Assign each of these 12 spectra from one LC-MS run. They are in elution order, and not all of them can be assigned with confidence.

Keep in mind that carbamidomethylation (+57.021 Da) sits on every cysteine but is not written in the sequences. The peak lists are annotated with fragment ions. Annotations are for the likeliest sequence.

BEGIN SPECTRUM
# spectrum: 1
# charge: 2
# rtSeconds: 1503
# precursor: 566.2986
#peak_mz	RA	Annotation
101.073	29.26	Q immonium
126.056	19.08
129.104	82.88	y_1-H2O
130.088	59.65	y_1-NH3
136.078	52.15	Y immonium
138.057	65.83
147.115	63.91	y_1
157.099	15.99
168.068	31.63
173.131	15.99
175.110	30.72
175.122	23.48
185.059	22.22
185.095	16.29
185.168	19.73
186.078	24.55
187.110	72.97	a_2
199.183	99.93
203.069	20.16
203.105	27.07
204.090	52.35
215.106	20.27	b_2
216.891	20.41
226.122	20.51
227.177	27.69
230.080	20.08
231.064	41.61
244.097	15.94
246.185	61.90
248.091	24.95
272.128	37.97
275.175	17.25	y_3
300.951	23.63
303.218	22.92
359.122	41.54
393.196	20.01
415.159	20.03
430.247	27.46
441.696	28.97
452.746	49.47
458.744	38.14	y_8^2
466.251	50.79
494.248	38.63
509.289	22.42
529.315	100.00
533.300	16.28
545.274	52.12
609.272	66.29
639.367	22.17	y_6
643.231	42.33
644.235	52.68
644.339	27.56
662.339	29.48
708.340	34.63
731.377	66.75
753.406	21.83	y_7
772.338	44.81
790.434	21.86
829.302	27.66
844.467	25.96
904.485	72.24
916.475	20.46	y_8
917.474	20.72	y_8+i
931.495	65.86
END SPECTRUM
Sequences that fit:
#1 DVYNHQVGAK picked at isotope +1: more likely than not

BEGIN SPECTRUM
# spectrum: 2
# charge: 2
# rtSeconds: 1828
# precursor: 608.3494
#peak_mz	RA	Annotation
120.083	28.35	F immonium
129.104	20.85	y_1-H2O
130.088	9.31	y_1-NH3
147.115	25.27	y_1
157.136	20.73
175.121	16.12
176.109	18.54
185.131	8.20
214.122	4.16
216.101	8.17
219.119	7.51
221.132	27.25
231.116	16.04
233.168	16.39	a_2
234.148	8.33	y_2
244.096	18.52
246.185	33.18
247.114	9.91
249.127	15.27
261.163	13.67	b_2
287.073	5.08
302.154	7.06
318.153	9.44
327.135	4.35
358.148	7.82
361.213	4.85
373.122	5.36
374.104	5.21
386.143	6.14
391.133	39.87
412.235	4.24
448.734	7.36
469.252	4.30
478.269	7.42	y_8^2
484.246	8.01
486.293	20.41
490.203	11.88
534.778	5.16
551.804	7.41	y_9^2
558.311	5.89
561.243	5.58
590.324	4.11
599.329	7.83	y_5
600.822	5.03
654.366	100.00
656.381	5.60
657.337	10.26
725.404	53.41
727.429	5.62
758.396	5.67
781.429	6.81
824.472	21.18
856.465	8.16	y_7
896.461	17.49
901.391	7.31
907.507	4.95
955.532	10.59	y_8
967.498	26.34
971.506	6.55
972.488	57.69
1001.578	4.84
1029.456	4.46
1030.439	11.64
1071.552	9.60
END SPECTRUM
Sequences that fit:
#1 LFVEKDHISK: highly likely
Formula: C56H90N14O16 | Intensity explained: 18% | Order not fixed by the main ion series: E4-K5, D6-I8

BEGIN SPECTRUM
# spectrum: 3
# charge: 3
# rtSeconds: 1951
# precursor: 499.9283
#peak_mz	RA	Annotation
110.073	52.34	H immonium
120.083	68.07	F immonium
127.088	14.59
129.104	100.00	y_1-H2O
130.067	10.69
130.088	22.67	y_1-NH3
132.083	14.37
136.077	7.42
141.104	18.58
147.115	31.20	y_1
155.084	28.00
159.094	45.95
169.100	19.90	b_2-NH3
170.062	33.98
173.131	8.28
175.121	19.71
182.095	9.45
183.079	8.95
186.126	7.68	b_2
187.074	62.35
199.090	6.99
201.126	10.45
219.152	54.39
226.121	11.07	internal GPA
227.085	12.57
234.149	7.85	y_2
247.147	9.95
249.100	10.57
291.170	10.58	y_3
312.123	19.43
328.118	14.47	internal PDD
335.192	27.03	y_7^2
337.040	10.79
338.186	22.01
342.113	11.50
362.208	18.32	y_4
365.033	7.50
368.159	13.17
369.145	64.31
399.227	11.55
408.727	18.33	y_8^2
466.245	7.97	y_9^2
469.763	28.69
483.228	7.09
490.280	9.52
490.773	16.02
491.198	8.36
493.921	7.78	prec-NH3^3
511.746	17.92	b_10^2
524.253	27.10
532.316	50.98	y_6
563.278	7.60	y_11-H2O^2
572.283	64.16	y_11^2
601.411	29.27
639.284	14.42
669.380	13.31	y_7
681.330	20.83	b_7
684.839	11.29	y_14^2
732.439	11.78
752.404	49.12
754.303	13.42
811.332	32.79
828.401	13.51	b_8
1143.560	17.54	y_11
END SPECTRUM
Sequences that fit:
#1 KGPAPDDFHGIAGSK picked at isotope +1: almost certain
Formula: C66H101N19O21 | Intensity explained: 45% | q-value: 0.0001 | Order not fixed by the main ion series: P3-A4, P5-D6

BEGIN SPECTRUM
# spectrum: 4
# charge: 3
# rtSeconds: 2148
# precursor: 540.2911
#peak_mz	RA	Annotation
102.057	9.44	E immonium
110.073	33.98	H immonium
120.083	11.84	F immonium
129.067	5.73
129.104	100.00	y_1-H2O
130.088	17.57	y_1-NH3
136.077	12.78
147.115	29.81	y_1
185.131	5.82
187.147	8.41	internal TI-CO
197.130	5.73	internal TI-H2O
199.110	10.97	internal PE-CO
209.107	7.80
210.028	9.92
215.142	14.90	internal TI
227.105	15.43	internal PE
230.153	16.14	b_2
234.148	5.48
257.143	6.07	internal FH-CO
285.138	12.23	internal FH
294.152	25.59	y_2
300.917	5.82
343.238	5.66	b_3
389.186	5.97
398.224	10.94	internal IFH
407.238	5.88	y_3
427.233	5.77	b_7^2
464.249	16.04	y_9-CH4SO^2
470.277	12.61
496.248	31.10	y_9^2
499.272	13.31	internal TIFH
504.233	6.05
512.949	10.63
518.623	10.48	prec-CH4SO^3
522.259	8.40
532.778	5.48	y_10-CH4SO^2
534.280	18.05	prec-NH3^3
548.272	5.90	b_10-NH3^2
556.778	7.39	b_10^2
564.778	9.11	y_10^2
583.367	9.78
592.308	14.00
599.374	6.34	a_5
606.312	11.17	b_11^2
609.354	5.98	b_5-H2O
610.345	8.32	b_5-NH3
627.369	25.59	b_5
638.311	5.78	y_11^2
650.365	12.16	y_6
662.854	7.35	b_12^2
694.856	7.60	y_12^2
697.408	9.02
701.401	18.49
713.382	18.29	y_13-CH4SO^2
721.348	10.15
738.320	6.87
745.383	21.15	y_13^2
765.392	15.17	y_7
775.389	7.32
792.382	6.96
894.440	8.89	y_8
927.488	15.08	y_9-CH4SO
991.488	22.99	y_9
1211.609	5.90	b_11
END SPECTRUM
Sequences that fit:
#1 KTIFHPEN[Deamidated]GSVIM[Oxidation]K picked at isotope +1: highly likely
Formula: C72H116N18O22S | Intensity explained: 79% | From protein: DNA-directed RNA polymerase subunit beta' (rpoC, A0A2R7ZTM7) | Order not fixed by the main ion series: G9-S10

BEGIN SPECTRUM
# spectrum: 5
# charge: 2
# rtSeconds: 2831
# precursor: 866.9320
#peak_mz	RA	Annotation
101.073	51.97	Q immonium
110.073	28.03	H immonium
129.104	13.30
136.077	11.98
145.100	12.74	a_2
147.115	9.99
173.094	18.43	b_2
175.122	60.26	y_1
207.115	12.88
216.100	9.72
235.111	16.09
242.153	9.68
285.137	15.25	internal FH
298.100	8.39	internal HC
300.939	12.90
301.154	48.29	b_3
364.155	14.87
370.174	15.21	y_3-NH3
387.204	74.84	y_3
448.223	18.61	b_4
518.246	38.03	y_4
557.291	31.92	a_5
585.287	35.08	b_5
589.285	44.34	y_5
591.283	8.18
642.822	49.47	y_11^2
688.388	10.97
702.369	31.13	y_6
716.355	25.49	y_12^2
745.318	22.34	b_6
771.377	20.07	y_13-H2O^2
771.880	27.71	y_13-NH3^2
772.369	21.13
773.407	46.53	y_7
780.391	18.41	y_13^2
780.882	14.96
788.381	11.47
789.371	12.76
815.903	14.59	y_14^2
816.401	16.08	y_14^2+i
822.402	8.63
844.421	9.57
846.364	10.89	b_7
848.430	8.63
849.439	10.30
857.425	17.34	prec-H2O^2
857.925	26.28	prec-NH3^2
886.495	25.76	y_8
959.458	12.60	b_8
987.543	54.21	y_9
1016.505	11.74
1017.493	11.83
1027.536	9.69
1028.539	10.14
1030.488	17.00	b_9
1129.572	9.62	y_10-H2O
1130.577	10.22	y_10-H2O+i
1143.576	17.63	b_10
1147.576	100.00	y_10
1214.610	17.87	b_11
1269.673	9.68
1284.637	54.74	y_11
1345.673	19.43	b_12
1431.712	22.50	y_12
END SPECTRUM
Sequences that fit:
#1 TAQFHCTLALAMPDR picked at isotope +1: almost certain
Formula: C74H118N22O22S2 | Intensity explained: 81% | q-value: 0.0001 | From protein: Multifunctional fusion protein (rph, A0A7Z8G3C2) | Order not fixed by the main ion series: P13-D14

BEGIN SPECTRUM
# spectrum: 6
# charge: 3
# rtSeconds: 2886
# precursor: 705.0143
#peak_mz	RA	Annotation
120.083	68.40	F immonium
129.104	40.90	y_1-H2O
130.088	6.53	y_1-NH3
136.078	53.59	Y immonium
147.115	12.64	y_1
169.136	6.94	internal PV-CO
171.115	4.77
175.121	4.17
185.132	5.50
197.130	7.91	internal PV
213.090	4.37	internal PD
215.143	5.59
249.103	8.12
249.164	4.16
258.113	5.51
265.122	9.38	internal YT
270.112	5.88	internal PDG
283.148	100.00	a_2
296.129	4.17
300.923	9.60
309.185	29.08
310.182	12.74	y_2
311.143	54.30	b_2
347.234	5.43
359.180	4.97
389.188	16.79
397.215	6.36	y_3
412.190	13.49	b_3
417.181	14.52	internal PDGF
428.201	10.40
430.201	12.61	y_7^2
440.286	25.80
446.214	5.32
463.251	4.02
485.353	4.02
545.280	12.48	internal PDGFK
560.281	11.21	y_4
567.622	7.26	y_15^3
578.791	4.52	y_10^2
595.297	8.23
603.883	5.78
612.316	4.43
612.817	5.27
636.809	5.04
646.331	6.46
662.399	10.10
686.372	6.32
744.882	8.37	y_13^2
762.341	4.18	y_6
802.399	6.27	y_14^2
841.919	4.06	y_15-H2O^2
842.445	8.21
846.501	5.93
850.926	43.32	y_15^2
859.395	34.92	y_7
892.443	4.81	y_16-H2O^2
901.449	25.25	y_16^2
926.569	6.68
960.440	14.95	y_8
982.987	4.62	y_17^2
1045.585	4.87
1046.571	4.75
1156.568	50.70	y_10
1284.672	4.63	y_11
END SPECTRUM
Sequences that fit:
#1 FYTPDGFKPVTPSDYSYK picked at isotope +1: almost certain
Formula: C101H138N20O30 | Intensity explained: 74% | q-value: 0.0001 | From protein: Alkaline phosphatase (CKN69_12880, A0A2R8A1R6) | Order not fixed by the main ion series: G6-F7, P9-V10, S13-D14

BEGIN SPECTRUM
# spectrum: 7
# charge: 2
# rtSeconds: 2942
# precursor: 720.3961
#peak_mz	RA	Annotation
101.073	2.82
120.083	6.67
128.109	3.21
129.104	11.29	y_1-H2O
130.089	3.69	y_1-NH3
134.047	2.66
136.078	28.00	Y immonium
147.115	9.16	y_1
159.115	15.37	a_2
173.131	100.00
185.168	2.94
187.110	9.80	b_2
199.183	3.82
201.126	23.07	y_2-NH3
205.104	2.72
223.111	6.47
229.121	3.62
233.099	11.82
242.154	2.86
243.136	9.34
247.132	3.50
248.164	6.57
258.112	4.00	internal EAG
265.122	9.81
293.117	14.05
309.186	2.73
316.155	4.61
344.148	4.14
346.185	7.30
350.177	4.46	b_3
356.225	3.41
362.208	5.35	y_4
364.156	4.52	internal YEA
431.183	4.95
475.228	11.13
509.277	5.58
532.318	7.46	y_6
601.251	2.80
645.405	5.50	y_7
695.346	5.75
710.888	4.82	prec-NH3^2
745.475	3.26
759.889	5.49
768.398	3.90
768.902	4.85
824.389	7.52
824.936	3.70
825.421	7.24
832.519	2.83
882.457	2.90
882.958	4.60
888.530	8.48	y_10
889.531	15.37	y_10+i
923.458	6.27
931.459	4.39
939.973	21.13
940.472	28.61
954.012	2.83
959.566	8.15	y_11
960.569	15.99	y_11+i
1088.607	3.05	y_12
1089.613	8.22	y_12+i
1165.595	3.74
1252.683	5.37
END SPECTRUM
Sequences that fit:
#1 SVYEAGSVLGLSGAK picked at isotope +2: almost certain
Formula: C63H104N16O22 | Intensity explained: 35% | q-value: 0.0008 | Order not fixed by the main ion series: S1-V2, G6-V8, G10-L11, S12-A14

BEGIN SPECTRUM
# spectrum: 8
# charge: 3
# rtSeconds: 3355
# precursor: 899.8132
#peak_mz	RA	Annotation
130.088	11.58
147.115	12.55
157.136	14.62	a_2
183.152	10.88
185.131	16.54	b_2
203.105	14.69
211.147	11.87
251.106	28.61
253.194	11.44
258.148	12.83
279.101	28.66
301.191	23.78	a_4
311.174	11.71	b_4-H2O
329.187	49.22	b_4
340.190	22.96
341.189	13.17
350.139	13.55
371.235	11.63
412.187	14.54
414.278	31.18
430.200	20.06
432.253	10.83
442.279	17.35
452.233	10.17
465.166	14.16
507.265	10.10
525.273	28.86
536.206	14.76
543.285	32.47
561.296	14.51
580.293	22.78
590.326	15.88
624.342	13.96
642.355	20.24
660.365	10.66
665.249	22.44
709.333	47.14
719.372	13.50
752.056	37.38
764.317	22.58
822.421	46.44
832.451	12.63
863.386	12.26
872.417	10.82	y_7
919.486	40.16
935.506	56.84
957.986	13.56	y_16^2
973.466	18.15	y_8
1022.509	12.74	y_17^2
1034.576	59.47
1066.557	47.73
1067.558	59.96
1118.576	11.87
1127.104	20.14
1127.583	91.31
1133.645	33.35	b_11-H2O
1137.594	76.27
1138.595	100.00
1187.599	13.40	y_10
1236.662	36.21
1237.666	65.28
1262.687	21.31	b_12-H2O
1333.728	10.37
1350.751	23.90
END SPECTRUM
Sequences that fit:
#1 IASGLPLEIQ[Deamidated]QEEVTITGHTIECR picked at isotope +2: less likely
#2 IASGLPLEIQQ[Deamidated]EEVTITGHTIECR picked at isotope +2: less likely
#3 IASGLPLEIQQEEVTITGHTIECR picked at isotope +3: less likely

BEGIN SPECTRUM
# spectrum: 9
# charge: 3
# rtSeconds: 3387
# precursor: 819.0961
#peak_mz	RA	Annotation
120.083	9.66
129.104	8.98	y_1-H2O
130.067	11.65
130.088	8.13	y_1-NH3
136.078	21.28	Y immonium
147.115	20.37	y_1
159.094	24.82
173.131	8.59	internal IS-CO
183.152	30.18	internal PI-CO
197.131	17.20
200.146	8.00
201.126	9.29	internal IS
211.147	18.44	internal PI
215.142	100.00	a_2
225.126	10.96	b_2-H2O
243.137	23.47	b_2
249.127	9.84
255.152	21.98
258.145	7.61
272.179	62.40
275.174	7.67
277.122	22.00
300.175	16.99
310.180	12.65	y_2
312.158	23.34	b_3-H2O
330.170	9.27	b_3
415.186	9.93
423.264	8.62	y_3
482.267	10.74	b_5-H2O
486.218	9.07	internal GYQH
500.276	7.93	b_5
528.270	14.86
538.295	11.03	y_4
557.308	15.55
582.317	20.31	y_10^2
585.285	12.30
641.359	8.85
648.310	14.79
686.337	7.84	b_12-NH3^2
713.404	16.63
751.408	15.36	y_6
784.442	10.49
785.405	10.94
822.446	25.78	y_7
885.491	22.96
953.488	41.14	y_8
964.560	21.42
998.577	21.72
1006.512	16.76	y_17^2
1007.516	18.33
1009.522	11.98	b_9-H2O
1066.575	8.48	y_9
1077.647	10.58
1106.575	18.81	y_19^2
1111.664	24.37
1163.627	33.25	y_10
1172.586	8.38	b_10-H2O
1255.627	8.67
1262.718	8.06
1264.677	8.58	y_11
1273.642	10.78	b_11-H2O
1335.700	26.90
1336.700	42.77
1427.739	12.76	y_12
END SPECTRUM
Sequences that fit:
#1 EISLGYQHVYTPIMANVDLYK picked at isotope +1: almost certain
Formula: C113H172N26O33S | Intensity explained: 52% | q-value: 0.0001 | From protein: Threonine--tRNA ligase (thrS, A0A2R7ZZW9) | Order not fixed by the main ion series: E1-I2, Y6-V9, N16-V17

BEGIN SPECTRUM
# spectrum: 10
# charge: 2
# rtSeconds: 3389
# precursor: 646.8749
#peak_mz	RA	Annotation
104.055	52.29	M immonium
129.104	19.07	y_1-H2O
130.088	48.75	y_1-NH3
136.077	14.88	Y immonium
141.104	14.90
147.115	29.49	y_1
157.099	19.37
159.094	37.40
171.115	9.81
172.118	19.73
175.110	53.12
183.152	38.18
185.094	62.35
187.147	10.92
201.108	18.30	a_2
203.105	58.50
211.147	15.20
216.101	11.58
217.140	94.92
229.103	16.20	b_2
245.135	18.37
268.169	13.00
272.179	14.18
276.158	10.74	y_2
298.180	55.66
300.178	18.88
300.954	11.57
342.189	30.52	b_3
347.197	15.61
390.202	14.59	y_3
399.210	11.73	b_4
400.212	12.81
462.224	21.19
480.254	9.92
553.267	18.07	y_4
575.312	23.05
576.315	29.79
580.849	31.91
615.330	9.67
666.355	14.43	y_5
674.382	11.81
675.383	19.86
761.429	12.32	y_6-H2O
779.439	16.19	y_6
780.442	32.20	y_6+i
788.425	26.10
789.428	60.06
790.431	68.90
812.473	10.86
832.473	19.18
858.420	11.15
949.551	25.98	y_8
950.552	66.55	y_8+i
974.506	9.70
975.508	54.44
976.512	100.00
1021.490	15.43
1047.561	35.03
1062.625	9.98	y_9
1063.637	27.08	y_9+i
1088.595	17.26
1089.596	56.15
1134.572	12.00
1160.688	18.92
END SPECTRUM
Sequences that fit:
#1 MPIGILLYNEK picked at isotope +2: almost certain
Formula: C60H99N13O16S | Intensity explained: 28% | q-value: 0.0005 | Order not fixed by the main ion series: M1-P2

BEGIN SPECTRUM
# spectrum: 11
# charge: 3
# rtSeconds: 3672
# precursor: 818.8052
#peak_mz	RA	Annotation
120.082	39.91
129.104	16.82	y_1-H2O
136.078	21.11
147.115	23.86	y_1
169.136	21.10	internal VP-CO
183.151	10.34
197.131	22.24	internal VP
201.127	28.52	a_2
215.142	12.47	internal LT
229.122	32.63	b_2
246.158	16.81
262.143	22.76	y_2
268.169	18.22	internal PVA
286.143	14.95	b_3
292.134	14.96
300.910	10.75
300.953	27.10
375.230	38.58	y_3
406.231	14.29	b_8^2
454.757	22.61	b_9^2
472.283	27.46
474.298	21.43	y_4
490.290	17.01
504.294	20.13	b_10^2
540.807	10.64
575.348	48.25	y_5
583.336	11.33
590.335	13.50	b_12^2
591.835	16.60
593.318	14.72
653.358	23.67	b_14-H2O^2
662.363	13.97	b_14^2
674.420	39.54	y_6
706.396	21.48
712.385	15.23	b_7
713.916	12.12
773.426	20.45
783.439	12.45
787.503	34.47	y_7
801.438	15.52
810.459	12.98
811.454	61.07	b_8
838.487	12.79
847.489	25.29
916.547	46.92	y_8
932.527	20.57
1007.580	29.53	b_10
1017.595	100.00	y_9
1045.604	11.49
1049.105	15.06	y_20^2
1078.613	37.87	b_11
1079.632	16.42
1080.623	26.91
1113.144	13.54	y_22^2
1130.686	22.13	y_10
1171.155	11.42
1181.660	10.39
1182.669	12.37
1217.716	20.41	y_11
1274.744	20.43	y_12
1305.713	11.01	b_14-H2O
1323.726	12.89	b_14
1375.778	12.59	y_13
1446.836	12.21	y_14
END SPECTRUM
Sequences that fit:
#1 LDGAAQRVPVATGSLTELVTVLDK picked at isotope +1: almost certain
Formula: C107H185N29O36 | Intensity explained: 66% | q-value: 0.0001 | From protein: Glyceraldehyde-3-phosphate dehydrogenase (gap, A0A2R7ZY66) | Order not fixed by the main ion series: L1-D2, A5-R7

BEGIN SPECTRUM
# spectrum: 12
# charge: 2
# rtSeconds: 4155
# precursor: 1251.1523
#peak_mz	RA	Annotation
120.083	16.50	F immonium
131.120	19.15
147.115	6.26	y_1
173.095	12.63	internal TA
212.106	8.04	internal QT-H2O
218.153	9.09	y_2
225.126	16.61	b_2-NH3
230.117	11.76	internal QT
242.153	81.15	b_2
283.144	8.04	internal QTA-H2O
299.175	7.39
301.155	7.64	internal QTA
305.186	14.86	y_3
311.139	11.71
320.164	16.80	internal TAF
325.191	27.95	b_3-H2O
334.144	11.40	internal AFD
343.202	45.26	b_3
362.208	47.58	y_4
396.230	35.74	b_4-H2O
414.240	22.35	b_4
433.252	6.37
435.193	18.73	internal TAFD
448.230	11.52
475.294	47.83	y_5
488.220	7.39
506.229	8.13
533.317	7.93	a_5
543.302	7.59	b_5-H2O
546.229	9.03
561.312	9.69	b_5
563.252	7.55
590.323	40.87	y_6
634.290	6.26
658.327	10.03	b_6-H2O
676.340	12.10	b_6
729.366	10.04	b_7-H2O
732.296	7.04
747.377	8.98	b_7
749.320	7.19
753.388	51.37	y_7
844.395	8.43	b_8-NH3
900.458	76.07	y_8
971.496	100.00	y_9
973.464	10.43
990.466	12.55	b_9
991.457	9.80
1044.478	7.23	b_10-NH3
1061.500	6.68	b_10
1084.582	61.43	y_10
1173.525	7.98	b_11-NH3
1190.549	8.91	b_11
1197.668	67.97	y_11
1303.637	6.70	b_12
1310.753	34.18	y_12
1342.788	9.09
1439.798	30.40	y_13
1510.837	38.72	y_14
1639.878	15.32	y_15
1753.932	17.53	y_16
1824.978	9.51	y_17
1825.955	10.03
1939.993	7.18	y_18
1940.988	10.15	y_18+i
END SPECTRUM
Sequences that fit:
#1 IQTAFDANEAEILLAFYDLGSAK picked at isotope +1: almost certain
Formula: C114H174N26O37 | Intensity explained: 89% | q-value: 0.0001 | From protein: phosphoenolpyruvate--glycerone phosphotransferase (dhaM, A0A2R8A4K7) | Order not fixed by the main ion series: I1-Q2

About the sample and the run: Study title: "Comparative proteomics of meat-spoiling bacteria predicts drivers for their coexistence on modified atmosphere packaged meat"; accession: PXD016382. Sample details: material: bacterial cells; medium: meat simulation medium; time: exponential growth phase. Enzyme used for proteolysis: trypsin. The peptide ions were fragmented by HCD; the mass spectrometer was Q Exactive HF-X.